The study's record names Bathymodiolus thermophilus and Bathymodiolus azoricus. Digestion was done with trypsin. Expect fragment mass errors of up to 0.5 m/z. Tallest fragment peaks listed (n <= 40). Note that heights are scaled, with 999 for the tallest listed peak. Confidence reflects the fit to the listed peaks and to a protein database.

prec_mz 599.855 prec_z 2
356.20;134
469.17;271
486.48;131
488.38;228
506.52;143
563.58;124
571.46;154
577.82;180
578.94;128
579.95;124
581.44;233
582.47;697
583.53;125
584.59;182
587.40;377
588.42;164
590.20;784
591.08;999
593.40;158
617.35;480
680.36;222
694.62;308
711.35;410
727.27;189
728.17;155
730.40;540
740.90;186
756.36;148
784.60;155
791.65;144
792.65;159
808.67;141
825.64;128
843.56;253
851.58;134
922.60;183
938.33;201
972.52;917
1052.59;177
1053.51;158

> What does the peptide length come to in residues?
Its length is 10 residues.

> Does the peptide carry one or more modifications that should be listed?
No modifications to list.

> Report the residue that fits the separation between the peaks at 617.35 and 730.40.
Difference 113.05, in line with leucine or isoleucine (L/I) (residue mass 113.08).

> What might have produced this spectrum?
LIEILENLNK
Posterior probability: 99%

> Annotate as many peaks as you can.
b3 at 356.20 | b4 at 469.17 | y4 at 488.38 | b5 at 582.47 | b5 isotope at 583.53 | parent-H2O++ at 591.08 | y5 at 617.35 | b6 at 711.35 | y6 at 730.40 | y7 at 843.56 | y8 at 972.52 | b9 at 1052.59

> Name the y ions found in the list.
y4, y5, y6, y7 and y8.

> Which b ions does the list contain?
b3, b4, b5, b6 and b9.

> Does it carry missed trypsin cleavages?
Missed sites: 0.